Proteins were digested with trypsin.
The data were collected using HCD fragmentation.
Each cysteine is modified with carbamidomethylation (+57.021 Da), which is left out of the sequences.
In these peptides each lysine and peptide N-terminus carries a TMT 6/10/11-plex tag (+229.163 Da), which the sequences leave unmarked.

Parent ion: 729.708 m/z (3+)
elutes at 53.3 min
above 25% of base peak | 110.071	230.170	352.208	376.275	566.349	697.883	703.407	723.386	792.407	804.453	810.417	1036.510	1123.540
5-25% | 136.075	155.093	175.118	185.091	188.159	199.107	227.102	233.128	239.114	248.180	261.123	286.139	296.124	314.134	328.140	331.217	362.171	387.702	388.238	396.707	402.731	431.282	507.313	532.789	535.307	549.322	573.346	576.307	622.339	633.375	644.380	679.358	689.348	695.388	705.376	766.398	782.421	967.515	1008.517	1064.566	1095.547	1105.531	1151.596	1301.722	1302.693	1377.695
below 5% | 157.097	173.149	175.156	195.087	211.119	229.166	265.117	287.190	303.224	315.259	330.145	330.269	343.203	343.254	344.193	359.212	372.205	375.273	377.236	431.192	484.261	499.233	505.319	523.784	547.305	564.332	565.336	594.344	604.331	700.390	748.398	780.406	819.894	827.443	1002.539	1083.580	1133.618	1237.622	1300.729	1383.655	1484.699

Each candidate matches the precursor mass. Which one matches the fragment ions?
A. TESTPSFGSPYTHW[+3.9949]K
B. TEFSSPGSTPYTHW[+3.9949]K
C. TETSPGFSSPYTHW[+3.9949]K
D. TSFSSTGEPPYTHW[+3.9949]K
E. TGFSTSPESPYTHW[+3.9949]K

(E)
Ion matches (b and y): 17 for A, 14 for B, 17 for C, 14 for D and 24 for E.

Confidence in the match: 0.90
Fragment annotation: {"110.07": "immonium H", "136.08": "immonium Y", "157.10": "SP-CO internal", "185.09": "SP internal", "199.11": "PE-CO internal", "211.12": "TH-CO internal", "227.10": "PE internal", "230.17": "cleaved tag", "233.13": "PY-CO internal", "239.11": "TH internal", "261.12": "PY internal", "265.12": "YT internal", "286.14": "TSP internal", "296.12": "SPE-H2O internal", "303.22": "a1", "314.13": "SPE internal", "328.14": "HW[+3.9949] internal", "331.22": "b1", "352.21": "y3++", "362.17": "PYT internal", "376.28": "y1", "388.24": "b2", "402.73": "y4++", "484.26": "y5++", "507.31": "a3", "523.78": "y6-H2O++", "532.79": "y6++", "535.31": "b3", "549.32": "y2-NH3", "566.35": "y2", "576.31": "y7++", "594.34": "a4", "604.33": "b4-H2O", "622.34": "b4", "689.35": "y9++", "695.39": "a5", "703.41": "y3", "705.38": "b5-H2O", "723.39": "b5", "782.42": "a6", "792.41": "b6-H2O", "804.45": "y4", "810.42": "b6", "967.52": "y5", "1008.52": "a8", "1036.51": "b8", "1064.57": "y6", "1095.55": "a9", "1105.53": "b9-H2O", "1123.54": "b9", "1151.60": "y7", "1377.70": "y9", "1383.66": "b11", "1484.70": "b12"}